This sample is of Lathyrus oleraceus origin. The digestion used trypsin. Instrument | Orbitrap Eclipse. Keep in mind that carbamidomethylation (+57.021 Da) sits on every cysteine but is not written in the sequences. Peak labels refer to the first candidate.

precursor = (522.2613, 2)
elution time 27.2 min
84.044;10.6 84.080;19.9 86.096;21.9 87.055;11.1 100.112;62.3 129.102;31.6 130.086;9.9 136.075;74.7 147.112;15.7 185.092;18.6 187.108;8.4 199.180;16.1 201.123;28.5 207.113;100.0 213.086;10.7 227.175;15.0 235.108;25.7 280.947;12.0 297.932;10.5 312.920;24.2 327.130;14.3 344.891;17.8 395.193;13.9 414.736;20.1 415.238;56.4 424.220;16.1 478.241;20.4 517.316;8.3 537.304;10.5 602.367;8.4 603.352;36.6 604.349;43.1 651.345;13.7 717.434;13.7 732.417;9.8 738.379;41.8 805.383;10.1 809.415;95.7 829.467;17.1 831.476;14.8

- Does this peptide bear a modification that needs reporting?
  No reportable modification.

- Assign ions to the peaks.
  [(207.113, "a2"), (809.415, "y8"), (136.075, "immonium Y"), (738.379, "y7"), (129.102, "y1-18"), (235.108, "b2"), (86.096, "immonium L/I"), (84.080, "immonium K-17"), (424.220, "y4"), (147.112, "y1"), (651.345, "y6"), (87.055, "immonium N"), (537.304, "y5"), (130.086, "y1-17")]

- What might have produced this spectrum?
  1) AYASNLGGYK (99%)

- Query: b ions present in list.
  b2.